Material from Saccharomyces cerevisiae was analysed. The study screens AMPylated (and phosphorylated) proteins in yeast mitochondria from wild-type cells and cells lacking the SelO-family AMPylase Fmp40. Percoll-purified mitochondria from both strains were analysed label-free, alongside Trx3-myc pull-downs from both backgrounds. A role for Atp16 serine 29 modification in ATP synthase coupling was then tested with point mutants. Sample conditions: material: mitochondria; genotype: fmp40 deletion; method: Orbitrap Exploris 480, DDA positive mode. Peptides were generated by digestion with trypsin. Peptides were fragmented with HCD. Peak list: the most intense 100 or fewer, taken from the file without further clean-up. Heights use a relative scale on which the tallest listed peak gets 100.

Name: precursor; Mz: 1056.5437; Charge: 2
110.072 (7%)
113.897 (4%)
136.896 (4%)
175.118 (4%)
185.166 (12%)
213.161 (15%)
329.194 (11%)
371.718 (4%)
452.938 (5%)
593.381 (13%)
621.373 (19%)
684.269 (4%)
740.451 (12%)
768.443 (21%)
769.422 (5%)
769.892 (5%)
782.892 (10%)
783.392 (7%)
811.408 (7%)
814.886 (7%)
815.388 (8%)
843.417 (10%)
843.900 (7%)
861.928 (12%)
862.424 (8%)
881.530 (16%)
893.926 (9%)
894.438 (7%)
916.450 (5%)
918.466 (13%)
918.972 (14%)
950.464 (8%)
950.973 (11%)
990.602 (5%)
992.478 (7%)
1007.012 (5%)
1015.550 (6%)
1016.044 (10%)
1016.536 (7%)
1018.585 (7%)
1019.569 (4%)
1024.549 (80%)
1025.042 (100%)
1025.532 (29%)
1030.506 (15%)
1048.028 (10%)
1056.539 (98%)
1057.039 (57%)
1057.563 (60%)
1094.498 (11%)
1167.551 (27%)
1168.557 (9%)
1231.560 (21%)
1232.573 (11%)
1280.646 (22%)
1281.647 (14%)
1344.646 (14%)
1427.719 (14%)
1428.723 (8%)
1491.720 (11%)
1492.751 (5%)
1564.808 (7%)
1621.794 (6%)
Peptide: VILTGHFLHNEEM[Oxidation]FVGPR [99%]
Calculated monoisotopic mass: 2111.0622 Da
Precursor mass error: +5.0 ppm
Matched intensity: 69%
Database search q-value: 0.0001
Protein: Cytochrome oxidase assembly protein SHY1 (SHY1, P53266)
Peak identities:
110.072: immonium H
175.118: y(1)
185.166: a(2)
213.161: b(2)
329.194: y(3)
593.381: a(6)
621.373: b(6)
740.451: a(7)
768.443: b(7)
782.892: y(13)-CH4SO++
783.392: y(13)-CH4SO++ isotope
814.886: y(13)++
815.388: y(13)++ isotope
861.928: y(15)-CH4SO++
862.424: y(15)-CH4SO++ isotope
881.530: b(8)
893.926: y(15)++
916.450: y(8)-CH4SO
918.466: y(16)-CH4SO++
918.972: y(16)-CH4SO++ isotope
950.464: y(16)++
950.973: y(16)++ isotope
1007.012: y(17)++
1018.585: b(9)
1024.549: prec-CH4SO++
1030.506: y(9)-CH4SO
1048.028: prec-NH3++
1056.539: prec++
1057.039: prec++ isotope
1094.498: y(9)
1167.551: y(10)-CH4SO
1168.557: y(10)-CH4SO isotope
1231.560: y(10)
1232.573: y(10) isotope
1280.646: y(11)-CH4SO
1281.647: y(11)-CH4SO isotope
1344.646: y(11)
1427.719: y(12)-CH4SO
1428.723: y(12)-CH4SO isotope
1491.720: y(12)
1621.794: y(14)-CH4SO